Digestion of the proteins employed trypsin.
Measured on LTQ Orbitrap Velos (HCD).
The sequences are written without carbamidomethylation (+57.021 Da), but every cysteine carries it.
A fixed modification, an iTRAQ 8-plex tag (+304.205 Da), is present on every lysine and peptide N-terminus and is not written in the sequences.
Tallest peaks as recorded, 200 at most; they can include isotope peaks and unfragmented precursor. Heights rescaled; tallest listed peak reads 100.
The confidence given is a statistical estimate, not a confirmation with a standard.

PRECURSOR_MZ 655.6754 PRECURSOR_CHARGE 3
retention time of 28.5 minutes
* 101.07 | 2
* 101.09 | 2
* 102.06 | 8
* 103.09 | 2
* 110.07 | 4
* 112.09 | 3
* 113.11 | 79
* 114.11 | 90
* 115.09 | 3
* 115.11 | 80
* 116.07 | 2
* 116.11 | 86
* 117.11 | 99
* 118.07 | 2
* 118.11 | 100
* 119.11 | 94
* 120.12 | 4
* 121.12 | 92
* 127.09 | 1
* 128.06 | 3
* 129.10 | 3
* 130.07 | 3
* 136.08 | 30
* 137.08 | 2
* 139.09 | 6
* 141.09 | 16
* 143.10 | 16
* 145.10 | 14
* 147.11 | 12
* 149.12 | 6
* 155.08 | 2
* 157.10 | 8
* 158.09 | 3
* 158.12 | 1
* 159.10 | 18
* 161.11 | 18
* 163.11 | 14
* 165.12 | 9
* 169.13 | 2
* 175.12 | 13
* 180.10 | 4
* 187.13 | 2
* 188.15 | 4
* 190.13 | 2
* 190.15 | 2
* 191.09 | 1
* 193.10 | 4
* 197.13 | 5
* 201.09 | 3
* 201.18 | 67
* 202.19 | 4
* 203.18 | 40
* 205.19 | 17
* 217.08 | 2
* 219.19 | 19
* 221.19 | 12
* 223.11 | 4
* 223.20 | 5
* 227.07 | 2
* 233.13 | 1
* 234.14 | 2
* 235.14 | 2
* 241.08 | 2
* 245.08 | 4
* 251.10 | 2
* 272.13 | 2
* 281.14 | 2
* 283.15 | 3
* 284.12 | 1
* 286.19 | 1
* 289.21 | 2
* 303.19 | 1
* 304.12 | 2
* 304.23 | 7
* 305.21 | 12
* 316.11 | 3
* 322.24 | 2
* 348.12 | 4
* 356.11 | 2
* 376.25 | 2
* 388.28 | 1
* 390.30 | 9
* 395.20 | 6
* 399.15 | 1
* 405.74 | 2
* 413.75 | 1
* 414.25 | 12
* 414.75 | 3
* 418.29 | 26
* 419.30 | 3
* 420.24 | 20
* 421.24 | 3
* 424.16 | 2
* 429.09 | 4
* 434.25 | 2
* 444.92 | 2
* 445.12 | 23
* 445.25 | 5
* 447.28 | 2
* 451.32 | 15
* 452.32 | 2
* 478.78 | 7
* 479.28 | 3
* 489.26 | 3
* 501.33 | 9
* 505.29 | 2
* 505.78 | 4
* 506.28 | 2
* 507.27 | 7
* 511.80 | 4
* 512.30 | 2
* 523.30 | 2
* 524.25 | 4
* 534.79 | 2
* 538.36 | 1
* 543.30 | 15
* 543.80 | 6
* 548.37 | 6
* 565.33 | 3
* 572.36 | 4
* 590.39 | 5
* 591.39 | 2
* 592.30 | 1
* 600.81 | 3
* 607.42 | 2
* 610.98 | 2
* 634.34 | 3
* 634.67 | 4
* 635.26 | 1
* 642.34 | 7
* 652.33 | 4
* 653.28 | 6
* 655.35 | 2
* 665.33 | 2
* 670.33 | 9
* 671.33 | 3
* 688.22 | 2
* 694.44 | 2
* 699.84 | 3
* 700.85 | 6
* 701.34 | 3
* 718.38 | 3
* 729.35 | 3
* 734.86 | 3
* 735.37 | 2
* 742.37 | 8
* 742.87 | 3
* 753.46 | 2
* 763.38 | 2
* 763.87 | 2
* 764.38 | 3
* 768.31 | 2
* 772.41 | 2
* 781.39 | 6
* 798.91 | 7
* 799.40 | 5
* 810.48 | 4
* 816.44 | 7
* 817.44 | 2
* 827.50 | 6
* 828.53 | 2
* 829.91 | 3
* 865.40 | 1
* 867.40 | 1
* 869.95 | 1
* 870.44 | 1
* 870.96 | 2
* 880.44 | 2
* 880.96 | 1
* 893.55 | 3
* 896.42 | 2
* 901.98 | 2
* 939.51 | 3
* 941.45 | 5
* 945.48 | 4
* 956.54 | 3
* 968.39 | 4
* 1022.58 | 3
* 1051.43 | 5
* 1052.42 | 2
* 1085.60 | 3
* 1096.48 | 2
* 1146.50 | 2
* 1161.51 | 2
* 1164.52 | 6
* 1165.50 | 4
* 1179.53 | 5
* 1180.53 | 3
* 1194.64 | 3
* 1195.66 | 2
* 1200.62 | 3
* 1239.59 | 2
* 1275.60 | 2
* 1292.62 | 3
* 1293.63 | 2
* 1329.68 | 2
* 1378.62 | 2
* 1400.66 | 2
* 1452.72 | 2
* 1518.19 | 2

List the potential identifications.
LM[Oxidation]AEDEEGYRK
P(correct): 99%

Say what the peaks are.
102.06 [imm(E)] | 112.09 [imm(R-NH3)] | 113.11 [reporter ion] | 114.11 [reporter ion] | 115.11 [reporter ion] | 116.11 [reporter ion] | 117.11 [reporter ion] | 118.11 [reporter ion] | 119.11 [reporter ion] | 120.12 [reporter ion] | 121.12 [reporter ion] | 136.08 [imm(Y)] | 137.08 [imm(Y)+i] | 305.21 [tag ion] | 390.30 [a1] | 405.74 [y4-NH3(2+)] | 414.25 [y4(2+)] | 414.75 [y4(2+)+i] | 418.29 [b1] | 419.30 [b1+i] | 451.32 [y1] | 452.32 [y1+i] | 478.78 [y5(2+)] | 479.28 [y5(2+)+i] | 501.33 [b2-CH4SO] | 534.79 [y6-NH3(2+)] | 543.30 [y6(2+)] | 543.80 [y6(2+)+i] | 565.33 [b2] | 572.36 [b3-CH4SO] | 590.39 [y2-NH3] | 591.39 [y2-NH3+i] | 592.30 [y7-NH3(2+)] | 600.81 [y7(2+)] | 607.42 [y2] | 634.34 [parent-CH4SO(3+)] | 634.67 [parent-CH4SO(3+)+i] | 665.33 [y8(2+)] | 700.85 [y9(2+)] | 701.34 [y9(2+)+i] | 753.46 [y3-NH3] | 810.48 [y4-NH3] | 816.44 [b5-CH4SO] | 817.44 [b5-CH4SO+i] | 827.50 [y4] | 880.44 [b5] | 939.51 [y5-NH3] | 945.48 [b6-CH4SO] | 956.54 [y5] | 1085.60 [y6] | 1200.62 [y7]

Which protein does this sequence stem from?
SWI/SNF-related matrix-associated actin-dependent regulator of chromatin subfamily A member 4 (Smarca4, Q8K1P7, Rattus norvegicus), residues 530 to 540; the same sequence is also encoded elsewhere (other genes: 2).